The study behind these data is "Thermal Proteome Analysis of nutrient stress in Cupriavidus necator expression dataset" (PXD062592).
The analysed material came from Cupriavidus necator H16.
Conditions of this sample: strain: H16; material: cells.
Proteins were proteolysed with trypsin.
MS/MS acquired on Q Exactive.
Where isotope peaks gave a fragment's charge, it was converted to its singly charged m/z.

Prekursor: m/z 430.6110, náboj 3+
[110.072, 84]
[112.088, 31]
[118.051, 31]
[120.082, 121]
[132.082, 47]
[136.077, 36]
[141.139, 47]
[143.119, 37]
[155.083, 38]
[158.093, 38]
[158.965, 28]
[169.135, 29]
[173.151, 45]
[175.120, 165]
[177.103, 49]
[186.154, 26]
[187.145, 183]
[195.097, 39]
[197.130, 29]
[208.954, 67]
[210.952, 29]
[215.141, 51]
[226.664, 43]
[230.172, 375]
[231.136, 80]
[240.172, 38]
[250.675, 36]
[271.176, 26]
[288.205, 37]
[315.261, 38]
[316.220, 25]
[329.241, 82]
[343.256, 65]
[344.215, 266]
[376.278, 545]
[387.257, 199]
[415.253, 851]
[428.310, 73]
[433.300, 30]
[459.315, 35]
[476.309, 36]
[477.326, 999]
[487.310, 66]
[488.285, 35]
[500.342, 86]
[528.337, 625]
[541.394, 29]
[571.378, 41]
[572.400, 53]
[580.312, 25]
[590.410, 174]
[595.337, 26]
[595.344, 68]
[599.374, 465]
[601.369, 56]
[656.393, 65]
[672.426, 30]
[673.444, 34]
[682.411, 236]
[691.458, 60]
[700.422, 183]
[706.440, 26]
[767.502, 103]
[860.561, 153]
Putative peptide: (+229.16)-NALATLTK(+229.16) (confidence 0.99)
Mods: a TMT 6/10/11-plex tag on the N-terminus and a TMT 6/10/11-plex tag on K8 | Calculated monoisotopic mass: 1288.8120 Da | Precursor mass error: -0.7 ppm | Intensity explained: 71% | Backbone bonds with an ion: 7 of 7 | Protein: C-type cytochrome (H16_A3570, Q0K5U3) | Protein's organism: Cupriavidus necator | Neutral mass: 1288.811 Da
Peak labels: int TL-CO at 187.145, int TL-H2O at 197.130, int TL at 215.141, whole tag at 230.172, a1 at 316.220, b1 at 344.215, y1 at 376.278, a2 at 387.257, b2 at 415.253, y2-H2O at 459.315, y2 at 477.326, a3 at 500.342, b3 at 528.337, a4 at 571.378, y3-H2O at 572.400, y3 at 590.410, b4 at 599.374, a5 at 672.426, y4-H2O at 673.444, b5-H2O at 682.411, y4 at 691.458, b5 at 700.422